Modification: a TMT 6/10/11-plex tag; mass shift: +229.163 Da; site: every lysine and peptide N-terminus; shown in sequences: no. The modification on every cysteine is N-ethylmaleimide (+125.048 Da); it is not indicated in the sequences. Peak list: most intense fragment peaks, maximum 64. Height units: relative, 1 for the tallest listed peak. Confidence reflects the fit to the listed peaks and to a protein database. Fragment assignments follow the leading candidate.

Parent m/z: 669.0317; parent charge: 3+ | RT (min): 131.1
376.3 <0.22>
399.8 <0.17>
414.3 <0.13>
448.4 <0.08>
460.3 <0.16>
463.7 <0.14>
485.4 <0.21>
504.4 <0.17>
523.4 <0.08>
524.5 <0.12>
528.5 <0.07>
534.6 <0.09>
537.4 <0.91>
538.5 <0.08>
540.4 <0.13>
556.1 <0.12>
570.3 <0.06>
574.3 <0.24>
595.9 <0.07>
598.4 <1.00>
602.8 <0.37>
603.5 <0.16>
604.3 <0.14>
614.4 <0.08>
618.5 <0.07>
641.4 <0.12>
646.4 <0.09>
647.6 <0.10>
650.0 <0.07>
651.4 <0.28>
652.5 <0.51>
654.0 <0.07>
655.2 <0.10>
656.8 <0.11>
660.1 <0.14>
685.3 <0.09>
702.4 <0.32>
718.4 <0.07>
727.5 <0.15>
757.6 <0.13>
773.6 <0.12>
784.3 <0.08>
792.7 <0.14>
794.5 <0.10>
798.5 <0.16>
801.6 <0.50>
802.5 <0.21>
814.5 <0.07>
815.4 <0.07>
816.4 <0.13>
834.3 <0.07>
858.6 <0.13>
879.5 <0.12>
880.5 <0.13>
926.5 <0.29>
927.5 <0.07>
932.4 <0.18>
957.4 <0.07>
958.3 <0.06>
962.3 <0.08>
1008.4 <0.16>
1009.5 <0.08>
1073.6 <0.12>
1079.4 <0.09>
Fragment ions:
460.3 → y4
574.3 → y5
702.4 → y6
932.4 → y8
540.4 → y9++
614.4 → b4
727.5 → b5
798.5 → b6
926.5 → b7
1073.6 → b8
537.4 → b8++
602.8 → b9++
652.5 → b10++
858.6 → b14++
784.3 → y7-NH3
528.5 → b8-H2O++
414.3 → a2
773.6 → b12++ or y14-H2O++
801.6 → y7 or b13++
927.5 → b7 isotope
Assignment: IVGDLAQFMVQNGLS[Formyl]R (85%)
PTMs: formylation on S15 | Chemical formula: C85[13C]4H146N23[15N]O26S | Precursor error: +3.4 ppm | Bonds covered: 10 of 15 | Measured neutral mass: 2004.073 Da

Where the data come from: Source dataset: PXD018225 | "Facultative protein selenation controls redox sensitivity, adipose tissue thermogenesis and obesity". Sample source (organism): Mus musculus. The peptides result from digestion with trypsin. Instrument: LTQ Orbitrap Velos; fragmentation: CID. Fragment tolerance: 0.5 m/z.